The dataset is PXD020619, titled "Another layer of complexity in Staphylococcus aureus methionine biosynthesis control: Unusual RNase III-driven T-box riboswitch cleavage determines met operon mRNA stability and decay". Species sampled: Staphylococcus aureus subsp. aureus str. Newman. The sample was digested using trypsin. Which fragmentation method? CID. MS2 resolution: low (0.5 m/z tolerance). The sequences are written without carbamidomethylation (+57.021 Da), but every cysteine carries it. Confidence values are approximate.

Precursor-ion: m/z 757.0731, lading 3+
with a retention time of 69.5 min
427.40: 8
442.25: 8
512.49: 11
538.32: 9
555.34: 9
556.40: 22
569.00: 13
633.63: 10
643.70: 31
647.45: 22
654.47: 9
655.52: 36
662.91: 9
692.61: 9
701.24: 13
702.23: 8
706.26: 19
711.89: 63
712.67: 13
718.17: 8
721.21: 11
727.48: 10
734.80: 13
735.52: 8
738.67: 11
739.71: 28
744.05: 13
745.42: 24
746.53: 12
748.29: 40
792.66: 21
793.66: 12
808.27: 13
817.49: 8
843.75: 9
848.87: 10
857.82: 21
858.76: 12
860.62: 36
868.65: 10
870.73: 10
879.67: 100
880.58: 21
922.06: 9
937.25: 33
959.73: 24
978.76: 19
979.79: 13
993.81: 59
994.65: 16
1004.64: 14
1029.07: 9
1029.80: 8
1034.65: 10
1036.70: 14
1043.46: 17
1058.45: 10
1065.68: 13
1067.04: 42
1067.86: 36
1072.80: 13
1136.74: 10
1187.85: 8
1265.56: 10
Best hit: K[+8.0142]FIDNELK[+8.0142]EASVSHVEIER[+10.0083]
Estimated probability: 99%
Alternative assignments: none
Modified residues: a heavy SILAC label on K1, a heavy SILAC label on K8 and a heavy SILAC label on R19
Precursor error: +0.6 ppm
Matched intensity: 50%
Backbone bonds with an ion: 13 of 18
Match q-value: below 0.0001
Observed mass: 2268.197 Da
Interpreted peaks: 427.40 (y3); 556.40 (y4); 655.52 (y5); 792.66 (y6); 1065.68 (y9); 1136.74 (y10); 569.00 (y10^2); 633.63 (y11^2); 937.25 (y16^2); 993.81 (y17^2); 1067.04 (y18^2); 711.89 (y18^3); 512.49 (b4); 868.65 (b7); 1004.64 (b8); 739.71 (b13^2); 808.27 (b14^2); 857.82 (b15^2); 922.06 (b16^2); 1043.46 (b18^2); 1187.85 (b10-NH3); 879.67 (y7 or y15^2); 978.76 (y8 or b17^2); 793.66 (y6 isotope)